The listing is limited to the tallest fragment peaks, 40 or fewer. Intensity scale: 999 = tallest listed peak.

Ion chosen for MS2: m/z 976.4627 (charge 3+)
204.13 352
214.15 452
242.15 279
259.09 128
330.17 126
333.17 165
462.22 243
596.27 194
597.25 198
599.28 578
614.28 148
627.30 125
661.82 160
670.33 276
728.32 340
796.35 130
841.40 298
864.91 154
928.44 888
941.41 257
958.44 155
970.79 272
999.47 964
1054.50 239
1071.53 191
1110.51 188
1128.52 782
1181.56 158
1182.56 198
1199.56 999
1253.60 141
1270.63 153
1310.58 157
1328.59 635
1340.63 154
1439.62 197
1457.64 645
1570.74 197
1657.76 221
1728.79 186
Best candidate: QIDQEKSELQASLEEAEASLEHEEGK (confident, 99%)
Modified residues: none
Molecular formula: C121H195N33O51
Theoretical neutral mass: 2926.3680 Da
Intensity explained: 94%
Identified fragments: y2 (204.13), a2 (214.15), b2 (242.15), internal EE (259.09), internal SEL (330.17), y3 (333.17), y4 (462.22), b5-H2O (596.27), b5-NH3 (597.25), y5 (599.28), b5 (614.28), b11-NH3^2+ (627.30), b12-H2O^2+ (670.33), y6 (728.32), y7 (841.40), y8 (928.44), b8-NH3 (941.41), b8 (958.44), p-NH3^3+ (970.79), y9 (999.47), b9-NH3 (1054.50), b9 (1071.53), y10-H2O (1110.51), y10 (1128.52), b10-NH3 (1182.56), y11 (1199.56), b11-NH3 (1253.60), b11 (1270.63), y12-H2O (1310.58), y12 (1328.59), b12-NH3 (1340.63), y13-H2O (1439.62), y13 (1457.64), y15 (1657.76), y16 (1728.79)

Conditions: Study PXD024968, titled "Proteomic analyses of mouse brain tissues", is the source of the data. This one is from Mus musculus. Protein cleavage by trypsin. Fragmentation by HCD; spectra measured on Q Exactive HF.